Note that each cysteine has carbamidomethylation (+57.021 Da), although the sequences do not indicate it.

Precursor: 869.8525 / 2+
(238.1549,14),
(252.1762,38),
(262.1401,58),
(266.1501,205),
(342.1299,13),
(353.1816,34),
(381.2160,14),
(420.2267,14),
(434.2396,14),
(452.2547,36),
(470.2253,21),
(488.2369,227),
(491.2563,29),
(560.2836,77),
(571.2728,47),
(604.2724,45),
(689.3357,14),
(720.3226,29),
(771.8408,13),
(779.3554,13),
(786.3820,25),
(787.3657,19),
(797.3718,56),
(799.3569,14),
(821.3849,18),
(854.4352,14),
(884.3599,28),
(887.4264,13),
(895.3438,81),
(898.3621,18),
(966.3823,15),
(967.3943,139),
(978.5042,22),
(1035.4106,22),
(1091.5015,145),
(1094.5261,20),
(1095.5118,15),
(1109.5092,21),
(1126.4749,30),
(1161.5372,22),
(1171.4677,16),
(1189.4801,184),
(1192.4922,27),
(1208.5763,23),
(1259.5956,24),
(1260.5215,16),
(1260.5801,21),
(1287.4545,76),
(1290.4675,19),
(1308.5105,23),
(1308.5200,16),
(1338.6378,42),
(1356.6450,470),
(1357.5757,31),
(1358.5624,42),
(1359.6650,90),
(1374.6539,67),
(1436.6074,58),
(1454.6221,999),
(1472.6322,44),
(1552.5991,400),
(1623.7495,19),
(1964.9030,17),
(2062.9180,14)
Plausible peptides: {"VSPPAPGS(ph)APET(ph)PEDK": 0.99}
Modifications: phosphorylation on S8 and phosphorylation on T12; Theoretical neutral mass: 1737.6900 Da; Share of listed intensity explained: 58%; Cleavages seen: 7 of 15; Protein match: Unconventional myosin-IXb (MYO9B, Q13459); Location: 1260-1275; Neutral mass: 1737.690 Da; Stretches of unproven order: V1-S2, P6-S8, P10-T12, P13-E14, D15-K16
Annotated peaks:
(238.1549,14) none,
(252.1762,38) none,
(262.1401,58) y(2),
(266.1501,205) b(3)-H2O,
(342.1299,13) internal-PED,
(353.1816,34) internal-SPPA,
(381.2160,14) b(4),
(420.2267,14) internal-PPAPG,
(434.2396,14) b(5)-H2O,
(452.2547,36) b(5),
(470.2253,21) y(4)-H2O,
(488.2369,227) y(4),
(491.2563,29) none,
(560.2836,77) none,
(571.2728,47) y(5)-H3PO4,
(604.2724,45) none,
(689.3357,14) none,
(720.3226,29) none,
(771.8408,13) none,
(779.3554,13) none,
(786.3820,25) none,
(787.3657,19) none,
(797.3718,56) y(7)-H3PO4,
(799.3569,14) none,
(821.3849,18) none,
(854.4352,14) none,
(884.3599,28) none,
(887.4264,13) none,
(895.3438,81) y(7),
(898.3621,18) none,
(966.3823,15) y(8),
(967.3943,139) none,
(978.5042,22) none,
(1035.4106,22) y(9)-H3PO4,
(1091.5015,145) none,
(1094.5261,20) none,
(1095.5118,15) none,
(1109.5092,21) none,
(1126.4749,30) none,
(1161.5372,22) none,
(1171.4677,16) none,
(1189.4801,184) y(11)-H3PO4,
(1192.4922,27) none,
(1208.5763,23) none,
(1259.5956,24) none,
(1260.5215,16) y(12)-H3PO4,
(1260.5801,21) none,
(1287.4545,76) y(11),
(1290.4675,19) none,
(1308.5105,23) none,
(1308.5200,16) none,
(1338.6378,42) none,
(1356.6450,470) none,
(1357.5757,31) y(13)-H3PO4,
(1358.5624,42) none,
(1359.6650,90) none,
(1374.6539,67) none,
(1436.6074,58) none,
(1454.6221,999) y(14)-H3PO4,
(1472.6322,44) none,
(1552.5991,400) y(14),
(1623.7495,19) none,
(1964.9030,17) none,
(2062.9180,14) none

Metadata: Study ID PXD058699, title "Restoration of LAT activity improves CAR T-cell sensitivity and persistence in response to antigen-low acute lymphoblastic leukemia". Organism of origin: Homo sapiens. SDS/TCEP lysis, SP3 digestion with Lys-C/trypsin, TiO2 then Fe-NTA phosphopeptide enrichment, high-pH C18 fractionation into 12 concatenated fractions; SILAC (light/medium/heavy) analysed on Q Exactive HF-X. Digestion: trypsin. The instrument in this experiment was Q Exactive HF-X. The peak lists were processed by MaxQuant, which moves fragments of known charge to their 1+ m/z.